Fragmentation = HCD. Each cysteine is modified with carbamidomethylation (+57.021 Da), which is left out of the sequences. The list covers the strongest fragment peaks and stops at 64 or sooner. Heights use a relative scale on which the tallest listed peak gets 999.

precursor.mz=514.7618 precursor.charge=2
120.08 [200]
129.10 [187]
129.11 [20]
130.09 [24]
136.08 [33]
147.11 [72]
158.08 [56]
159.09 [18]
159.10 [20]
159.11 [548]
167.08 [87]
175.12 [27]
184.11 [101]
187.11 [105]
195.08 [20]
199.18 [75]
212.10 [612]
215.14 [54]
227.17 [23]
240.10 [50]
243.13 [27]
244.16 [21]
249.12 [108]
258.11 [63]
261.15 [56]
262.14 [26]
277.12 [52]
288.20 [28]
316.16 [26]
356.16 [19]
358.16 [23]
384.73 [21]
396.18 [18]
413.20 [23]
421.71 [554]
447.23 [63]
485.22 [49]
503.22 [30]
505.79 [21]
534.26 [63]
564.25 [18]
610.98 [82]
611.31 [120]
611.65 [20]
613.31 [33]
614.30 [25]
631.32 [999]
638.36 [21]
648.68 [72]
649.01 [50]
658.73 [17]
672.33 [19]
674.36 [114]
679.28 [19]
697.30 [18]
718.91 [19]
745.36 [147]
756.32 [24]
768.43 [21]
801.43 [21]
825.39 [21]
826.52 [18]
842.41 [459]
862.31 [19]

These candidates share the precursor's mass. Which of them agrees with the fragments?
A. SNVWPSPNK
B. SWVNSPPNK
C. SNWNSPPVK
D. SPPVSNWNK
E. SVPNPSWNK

Candidate E. The number of matched b and y ions is 2 for A, 2 for B, 1 for C, 3 for D and 10 for E.

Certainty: 0.99
Identified fragments: 129.10 y1-18; 130.09 y1-17; 147.11 y1; 159.09 imm(W); 159.11 a2; 184.11 internal-PN-28; 187.11 b2; 212.10 internal-PN; 261.15 y2; 316.16 y5^2; 413.20 y7-17^2; 421.71 y7^2; 447.23 y3; 485.22 internal-NPSW; 534.26 y4; 613.31 y5-18; 614.30 y5-17; 631.32 y5; 745.36 y6; 825.39 y7-17; 842.41 y7